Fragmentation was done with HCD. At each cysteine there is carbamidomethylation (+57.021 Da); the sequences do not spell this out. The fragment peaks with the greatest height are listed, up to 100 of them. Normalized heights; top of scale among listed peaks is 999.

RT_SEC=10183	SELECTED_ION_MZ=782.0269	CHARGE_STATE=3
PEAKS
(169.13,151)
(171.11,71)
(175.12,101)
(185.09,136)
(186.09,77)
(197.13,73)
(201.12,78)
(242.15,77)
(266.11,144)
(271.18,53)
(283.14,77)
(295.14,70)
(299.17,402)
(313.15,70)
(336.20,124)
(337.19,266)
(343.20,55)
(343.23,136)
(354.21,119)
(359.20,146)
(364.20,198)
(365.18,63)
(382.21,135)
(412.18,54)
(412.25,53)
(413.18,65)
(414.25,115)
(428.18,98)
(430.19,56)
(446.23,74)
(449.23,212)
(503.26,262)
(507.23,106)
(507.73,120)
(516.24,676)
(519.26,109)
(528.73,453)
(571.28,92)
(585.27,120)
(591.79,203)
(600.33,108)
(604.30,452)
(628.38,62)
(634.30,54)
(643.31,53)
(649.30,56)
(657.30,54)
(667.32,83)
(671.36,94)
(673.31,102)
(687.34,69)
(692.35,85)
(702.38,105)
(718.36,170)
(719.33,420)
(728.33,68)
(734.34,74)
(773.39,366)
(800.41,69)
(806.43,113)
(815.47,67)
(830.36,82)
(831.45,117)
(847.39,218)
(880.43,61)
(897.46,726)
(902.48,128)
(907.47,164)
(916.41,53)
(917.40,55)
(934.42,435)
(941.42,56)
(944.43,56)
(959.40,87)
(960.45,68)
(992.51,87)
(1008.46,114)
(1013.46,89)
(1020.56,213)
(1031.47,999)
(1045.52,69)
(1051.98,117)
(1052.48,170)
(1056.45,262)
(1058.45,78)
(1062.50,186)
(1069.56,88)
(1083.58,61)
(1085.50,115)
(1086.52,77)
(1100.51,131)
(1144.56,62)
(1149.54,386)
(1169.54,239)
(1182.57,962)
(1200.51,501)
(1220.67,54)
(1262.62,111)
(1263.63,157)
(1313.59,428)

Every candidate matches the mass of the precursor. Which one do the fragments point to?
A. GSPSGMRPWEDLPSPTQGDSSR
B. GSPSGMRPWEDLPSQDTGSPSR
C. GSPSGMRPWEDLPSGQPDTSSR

GSPSGMRPWEDLPSQDTGSPSR, candidate B. b and y ions with a match: 15 for A, 18 for B and 14 for C.

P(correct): 99%
Assignments: 175.12 [y1], 295.14 [internal PSQ-18], 313.15 [internal PSQ], 359.20 [y3], 413.18 [internal PWE], 428.18 [internal PSQD], 446.23 [y4], 503.26 [y5], 507.23 [y10-18^2], 507.73 [y10-17^2], 516.24 [y10^2], 571.28 [internal MRPW], 604.30 [y6], 657.30 [b12^2], 673.31 [b7], 719.33 [y7], 830.36 [y8-17], 847.39 [y8], 916.41 [y9-18], 917.40 [y9-17], 934.42 [y9], 1008.46 [y18^2], 1013.46 [y10-18], 1031.47 [y10], 1051.98 [y19^2], 1052.48 [y19^2 13C], 1100.51 [y20^2], 1144.56 [y11], 1200.51 [b11], 1313.59 [b12]
Probably co-isolated: LGQLSCALCNTPVK (2+), giving 171.11 [b2], 299.17 [b3], 343.23 [y3], 412.25 [b4], 718.36 [y6], 902.48 [y8], 1062.50 [y9], 1149.54 [y10], 1262.62 [y11]